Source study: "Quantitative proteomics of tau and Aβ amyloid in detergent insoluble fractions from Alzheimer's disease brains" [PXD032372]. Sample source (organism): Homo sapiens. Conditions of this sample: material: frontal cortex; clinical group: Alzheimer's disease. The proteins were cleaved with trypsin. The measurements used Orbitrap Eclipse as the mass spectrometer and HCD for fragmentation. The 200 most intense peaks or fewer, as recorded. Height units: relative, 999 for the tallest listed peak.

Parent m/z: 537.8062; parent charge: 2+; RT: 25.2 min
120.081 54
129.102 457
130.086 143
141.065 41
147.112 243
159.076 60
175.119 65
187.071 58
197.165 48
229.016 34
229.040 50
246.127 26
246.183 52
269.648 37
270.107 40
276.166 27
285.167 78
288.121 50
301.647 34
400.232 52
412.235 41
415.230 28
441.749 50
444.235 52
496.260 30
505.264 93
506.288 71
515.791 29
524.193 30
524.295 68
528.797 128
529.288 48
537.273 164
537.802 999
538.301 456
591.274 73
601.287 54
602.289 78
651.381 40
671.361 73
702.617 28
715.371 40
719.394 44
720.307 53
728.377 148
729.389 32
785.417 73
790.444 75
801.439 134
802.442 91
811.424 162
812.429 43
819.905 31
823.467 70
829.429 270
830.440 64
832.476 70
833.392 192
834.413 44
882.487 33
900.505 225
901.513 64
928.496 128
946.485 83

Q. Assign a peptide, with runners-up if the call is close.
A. AGRPAAFGTVK (near certain, 99%)

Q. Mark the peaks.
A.
* 120.081 = imm(F)
* 129.102 = y1-H2O
* 130.086 = y1-NH3
* 147.112 = y1
* 246.183 = y2
* 276.166 = y5^2+
* 285.167 = b3
* 506.288 = b6-H2O
* 524.295 = b6
* 528.797 = precursor-H2O^2+
* 529.288 = precursor-NH3^2+
* 537.802 = precursor^2+
* 538.301 = precursor^2+ isotope
* 671.361 = b7
* 728.377 = b8
* 790.444 = y8
* 801.439 = a9
* 802.442 = a9 isotope
* 811.424 = b9-H2O
* 812.429 = b9-H2O isotope
* 829.429 = b9
* 830.440 = b9 isotope
* 900.505 = a10
* 901.513 = a10 isotope
* 928.496 = b10